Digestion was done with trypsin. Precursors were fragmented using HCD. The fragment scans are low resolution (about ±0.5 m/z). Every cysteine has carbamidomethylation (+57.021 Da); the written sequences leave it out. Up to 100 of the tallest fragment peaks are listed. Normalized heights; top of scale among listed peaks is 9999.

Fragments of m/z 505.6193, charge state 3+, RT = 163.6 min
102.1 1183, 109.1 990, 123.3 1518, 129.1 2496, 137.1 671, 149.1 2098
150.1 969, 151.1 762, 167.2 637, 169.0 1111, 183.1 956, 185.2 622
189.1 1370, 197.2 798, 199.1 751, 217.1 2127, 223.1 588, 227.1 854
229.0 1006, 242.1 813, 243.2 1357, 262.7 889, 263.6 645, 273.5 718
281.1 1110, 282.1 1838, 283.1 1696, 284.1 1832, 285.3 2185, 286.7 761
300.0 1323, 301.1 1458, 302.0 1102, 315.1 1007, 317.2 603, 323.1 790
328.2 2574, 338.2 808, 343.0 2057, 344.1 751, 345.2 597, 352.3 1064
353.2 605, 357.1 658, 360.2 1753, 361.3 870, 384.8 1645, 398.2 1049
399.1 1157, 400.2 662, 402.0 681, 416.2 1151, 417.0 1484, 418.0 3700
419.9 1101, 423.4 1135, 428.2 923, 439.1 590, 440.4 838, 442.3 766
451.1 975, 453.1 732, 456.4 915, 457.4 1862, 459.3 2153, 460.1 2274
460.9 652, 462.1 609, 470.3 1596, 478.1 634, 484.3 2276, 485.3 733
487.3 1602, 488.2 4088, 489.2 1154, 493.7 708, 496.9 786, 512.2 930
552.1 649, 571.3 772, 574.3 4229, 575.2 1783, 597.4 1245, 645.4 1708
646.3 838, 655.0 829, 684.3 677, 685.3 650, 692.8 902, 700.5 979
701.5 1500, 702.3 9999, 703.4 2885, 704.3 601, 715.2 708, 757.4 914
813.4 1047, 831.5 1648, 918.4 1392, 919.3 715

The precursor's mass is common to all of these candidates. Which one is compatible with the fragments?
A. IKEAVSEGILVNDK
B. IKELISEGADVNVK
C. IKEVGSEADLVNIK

Select B (IKELISEGADVNVK). Counting the matched b and y ions gives 7 for A, 19 for B and 6 for C.

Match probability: 99%
Annotation: [(242.1, "b2"), (360.2, "y3"), (416.2, "y8^2"), (442.3, "y4-NH3"), (459.3, "y4"), (484.3, "b4"), (485.3, "b4+i"), (574.3, "y5"), (575.2, "y5+i"), (597.4, "b5"), (645.4, "y6"), (646.3, "y6+i"), (701.5, "y13^2"), (702.3, "y7"), (703.4, "y7+i"), (813.4, "b7 or y8-H2O"), (831.5, "y8"), (918.4, "y9"), (919.3, "y9+i")]